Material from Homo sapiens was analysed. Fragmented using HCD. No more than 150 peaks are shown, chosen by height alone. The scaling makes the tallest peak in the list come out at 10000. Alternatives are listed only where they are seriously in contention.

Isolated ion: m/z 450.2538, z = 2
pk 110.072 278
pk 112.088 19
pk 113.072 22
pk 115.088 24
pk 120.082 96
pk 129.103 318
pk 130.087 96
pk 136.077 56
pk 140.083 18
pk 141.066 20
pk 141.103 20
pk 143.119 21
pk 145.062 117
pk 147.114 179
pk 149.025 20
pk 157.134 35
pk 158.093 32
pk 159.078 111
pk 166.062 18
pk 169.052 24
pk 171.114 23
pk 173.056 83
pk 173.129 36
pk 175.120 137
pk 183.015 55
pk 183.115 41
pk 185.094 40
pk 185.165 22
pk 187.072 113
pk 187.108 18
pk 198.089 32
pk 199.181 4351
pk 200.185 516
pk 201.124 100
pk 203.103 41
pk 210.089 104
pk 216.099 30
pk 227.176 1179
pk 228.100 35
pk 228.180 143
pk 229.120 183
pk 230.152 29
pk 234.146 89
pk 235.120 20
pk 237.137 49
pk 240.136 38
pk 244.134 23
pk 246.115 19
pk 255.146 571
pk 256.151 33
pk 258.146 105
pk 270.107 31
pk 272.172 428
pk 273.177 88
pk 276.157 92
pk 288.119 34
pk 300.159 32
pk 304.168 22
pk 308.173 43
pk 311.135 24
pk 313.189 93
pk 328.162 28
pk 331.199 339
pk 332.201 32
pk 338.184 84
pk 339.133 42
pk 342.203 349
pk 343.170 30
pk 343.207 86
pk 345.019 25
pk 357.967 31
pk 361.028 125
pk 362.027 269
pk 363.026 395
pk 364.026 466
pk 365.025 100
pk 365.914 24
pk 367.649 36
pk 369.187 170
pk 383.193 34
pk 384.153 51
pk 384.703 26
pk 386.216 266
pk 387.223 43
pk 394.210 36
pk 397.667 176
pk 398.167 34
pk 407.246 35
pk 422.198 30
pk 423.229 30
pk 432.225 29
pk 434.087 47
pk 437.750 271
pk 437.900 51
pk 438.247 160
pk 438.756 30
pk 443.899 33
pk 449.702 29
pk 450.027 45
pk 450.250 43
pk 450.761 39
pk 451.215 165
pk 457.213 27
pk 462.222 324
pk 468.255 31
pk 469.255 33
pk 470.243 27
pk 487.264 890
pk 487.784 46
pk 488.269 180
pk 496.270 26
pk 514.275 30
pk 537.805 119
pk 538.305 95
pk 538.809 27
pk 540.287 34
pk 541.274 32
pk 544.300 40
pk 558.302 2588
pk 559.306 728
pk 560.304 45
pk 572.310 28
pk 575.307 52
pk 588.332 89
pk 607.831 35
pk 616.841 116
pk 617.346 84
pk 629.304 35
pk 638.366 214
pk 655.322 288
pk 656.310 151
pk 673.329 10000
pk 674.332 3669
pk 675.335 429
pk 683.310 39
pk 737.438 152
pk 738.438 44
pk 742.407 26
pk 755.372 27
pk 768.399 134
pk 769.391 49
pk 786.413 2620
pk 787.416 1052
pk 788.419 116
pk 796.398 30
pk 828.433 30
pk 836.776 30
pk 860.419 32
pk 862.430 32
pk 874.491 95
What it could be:
- ILDATNPR | very high, 99%
PTMs: none; Calculated monoisotopic mass: 898.4872 Da; Error: +6.5 ppm; Source protein: PR domain zinc finger protein 5 (PRDM5, Q9NQX1); Residues: 70-77; Protein's organism: Homo sapiens
Peak assignments: 112.088 = imm(R-NH3), 158.093 = y_1-NH3, 159.078 = internal-DA-CO, 175.120 = y_1, 187.072 = internal-DA, 198.089 = internal-TN-H2O, 199.181 = a_2, 200.185 = a_2 M+1, 201.124 = internal-LD-CO, 216.099 = internal-TN, 227.176 = b_2, 228.180 = b_2 M+1, 229.120 = internal-LD, 244.134 = y_4++, 255.146 = y_2-NH3, 256.151 = y_2-NH3 M+1, 272.172 = y_2, 273.177 = y_2 M+1, 288.119 = internal-DAT, 300.159 = internal-LDA, 328.162 = y_6-H2O++, 342.203 = b_3, 343.207 = b_3 M+1, 369.187 = y_3-NH3, 384.703 = y_7-H2O++, 386.216 = y_3, 387.223 = y_3 M+1, 450.250 = prec++, 469.255 = y_4-H2O, 470.243 = y_4-NH3, 487.264 = y_4, 488.269 = y_4 M+1, 540.287 = y_5-H2O, 541.274 = y_5-NH3, 558.302 = y_5, 559.306 = y_5 M+1, 560.304 = y_5 M+2, 655.322 = y_6-H2O, 673.329 = y_6, 674.332 = y_6 M+1, 675.335 = y_6 M+2, 768.399 = y_7-H2O, 769.391 = y_7-NH3, 786.413 = y_7, 787.416 = y_7 M+1, 788.419 = y_7 M+2